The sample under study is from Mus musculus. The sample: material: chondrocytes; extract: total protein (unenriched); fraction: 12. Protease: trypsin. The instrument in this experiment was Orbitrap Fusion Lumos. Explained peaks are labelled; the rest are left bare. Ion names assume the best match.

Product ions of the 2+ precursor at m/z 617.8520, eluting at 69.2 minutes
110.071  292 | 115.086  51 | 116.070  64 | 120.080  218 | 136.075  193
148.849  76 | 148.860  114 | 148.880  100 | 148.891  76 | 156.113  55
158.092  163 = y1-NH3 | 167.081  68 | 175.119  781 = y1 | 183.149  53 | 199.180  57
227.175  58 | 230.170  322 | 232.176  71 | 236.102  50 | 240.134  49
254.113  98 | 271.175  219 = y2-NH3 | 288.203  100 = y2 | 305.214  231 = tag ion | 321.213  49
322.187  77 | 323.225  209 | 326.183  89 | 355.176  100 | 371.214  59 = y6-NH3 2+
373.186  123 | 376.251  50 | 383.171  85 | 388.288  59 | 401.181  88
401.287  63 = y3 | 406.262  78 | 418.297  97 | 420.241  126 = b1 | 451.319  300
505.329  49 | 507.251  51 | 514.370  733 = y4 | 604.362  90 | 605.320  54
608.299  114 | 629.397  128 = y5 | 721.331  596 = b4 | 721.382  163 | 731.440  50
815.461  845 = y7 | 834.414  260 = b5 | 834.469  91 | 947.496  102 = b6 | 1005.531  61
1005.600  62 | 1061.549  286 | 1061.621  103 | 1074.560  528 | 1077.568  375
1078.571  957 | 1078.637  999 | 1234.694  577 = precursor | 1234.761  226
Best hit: (+304.21)-DGEDIILR (0.99)
PTMs: a TMTpro tag on the N-terminus; Chemical formula: C47[13C]7H92N12[15N]2O18; Calculated monoisotopic mass: 1233.6890 Da; Precursor mass error: +0.4 ppm; Bonds covered: 6 of 7; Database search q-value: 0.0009; From protein: Cerebral cavernous malformations protein 2 homolog (Ccm2, Q8K2Y9); Location: 126-133; Order not shown by the fragments: G2-E3